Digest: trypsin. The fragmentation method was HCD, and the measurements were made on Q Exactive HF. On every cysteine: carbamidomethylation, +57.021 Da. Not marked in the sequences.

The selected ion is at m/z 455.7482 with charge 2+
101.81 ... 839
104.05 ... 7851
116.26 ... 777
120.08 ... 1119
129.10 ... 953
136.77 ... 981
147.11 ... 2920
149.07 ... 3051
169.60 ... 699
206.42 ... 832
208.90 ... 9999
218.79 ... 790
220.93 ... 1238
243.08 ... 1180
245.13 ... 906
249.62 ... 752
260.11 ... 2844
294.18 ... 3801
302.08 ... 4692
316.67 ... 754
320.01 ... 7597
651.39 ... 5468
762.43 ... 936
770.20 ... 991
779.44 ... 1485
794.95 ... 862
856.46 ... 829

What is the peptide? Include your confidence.
MQMILFK
Chance of being right: 98%

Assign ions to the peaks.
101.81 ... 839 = none
104.05 ... 7851 = Imm-M
116.26 ... 777 = none
120.08 ... 1119 = Imm-F
129.10 ... 953 = y(1)-H2O
136.77 ... 981 = none
147.11 ... 2920 = y(1)
149.07 ... 3051 = none
169.60 ... 699 = none
206.42 ... 832 = none
208.90 ... 9999 = none
218.79 ... 790 = none
220.93 ... 1238 = none
243.08 ... 1180 = b(2)-NH3
245.13 ... 906 = int(MI)
249.62 ... 752 = none
260.11 ... 2844 = b(2)
294.18 ... 3801 = y(2)
302.08 ... 4692 = none
316.67 ... 754 = none
320.01 ... 7597 = none
651.39 ... 5468 = y(5)
762.43 ... 936 = y(6)-NH3
770.20 ... 991 = none
779.44 ... 1485 = y(6)
794.95 ... 862 = none
856.46 ... 829 = none